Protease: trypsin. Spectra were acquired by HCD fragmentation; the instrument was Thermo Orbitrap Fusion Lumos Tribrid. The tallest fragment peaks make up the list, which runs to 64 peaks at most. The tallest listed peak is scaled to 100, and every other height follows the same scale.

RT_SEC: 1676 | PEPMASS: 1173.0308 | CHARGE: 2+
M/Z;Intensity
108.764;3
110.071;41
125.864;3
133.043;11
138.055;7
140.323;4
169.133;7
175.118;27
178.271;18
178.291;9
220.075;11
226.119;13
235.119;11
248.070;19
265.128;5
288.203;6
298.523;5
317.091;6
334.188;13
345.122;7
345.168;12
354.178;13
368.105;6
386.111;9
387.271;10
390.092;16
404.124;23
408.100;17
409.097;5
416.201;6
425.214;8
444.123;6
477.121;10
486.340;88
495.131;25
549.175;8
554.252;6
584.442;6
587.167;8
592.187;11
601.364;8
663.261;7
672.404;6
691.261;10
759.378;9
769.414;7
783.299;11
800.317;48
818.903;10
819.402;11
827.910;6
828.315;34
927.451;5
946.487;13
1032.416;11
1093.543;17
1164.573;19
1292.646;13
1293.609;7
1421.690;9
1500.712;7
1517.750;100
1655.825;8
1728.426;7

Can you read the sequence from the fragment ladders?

Neutral precursor mass: 2344.047 Da, from m/z 1173.0308 at charge 2+.

y fragments, read from the C-terminus, starting with one water and one proton (19.018):
y1 175.118: +156.100 = R
y2 288.203: +113.085 = L/I
y3 387.271: +99.068 = V
y4 486.340: +99.069 = V
y5 601.364: +115.024 = D
y6 672.404: +71.040 = A
y8 946.487: +274.083 = a gap (could be C(+57.02) + N, in either order)
y9 1093.543: +147.056 = F
y10 1164.573: +71.030 = A
y11 1292.646: +128.073 = Q
y13 1517.750: +225.104 = a gap (could be P + Q, in either order)
Mass difference, last y ion to MH+: 827.30 = a gap, not read here

Here is the b series, read from the N-terminus and starting from a proton (1.007):
b2 248.070: +247.063 = a gap (could be C(+57.02) + S, in either order)
b3 408.100: +160.030 = C(+57.02)
b4 495.131: +87.031 = S
b5 592.187: +97.056 = P
b6 691.261: +99.074 = V
b7 828.315: +137.054 = H

Combined: (247.063 Da)C(cam)SPVH(225.104 Da)QAF(274.083 Da)ADVVLR. These steps give only the mass of each gap. I and L are not distinguished.

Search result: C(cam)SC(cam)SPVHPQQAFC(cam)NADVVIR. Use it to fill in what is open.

C(cam)S weighs 247.063, for the gap of 247.063.
PQ weighs 225.111, for the gap of 225.104.
C(cam)N weighs 274.074, for the gap of 274.083.
Total: 2344.051 Da calculated, 2344.047 Da from the precursor.

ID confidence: very strong
Interpreted peaks:
110.071: immonium H
133.043: a1
175.118: y1
220.075: a2
226.119: int(PQ)
235.119: int(HP)
248.070: b2
288.203: y2
334.188: int(PVH)
345.122: int(C(cam)SP)
354.178: int(PQQ)
387.271: y3
390.092: b3-H2O
408.100: b3
425.214: int(PQQA)
477.121: b4-H2O
486.340: y4
495.131: b4
592.187: b5
601.364: y5
663.261: a6
672.404: y6
691.261: b6
759.378: y13²⁺
769.414: y7-NH3
800.317: a7
818.903: y14-H2O²⁺
819.402: y14-NH3²⁺
827.910: y14²⁺
828.315: b7
946.487: y8
1093.543: y9
1164.573: y10
1292.646: y11
1500.712: y13-NH3
1517.750: y13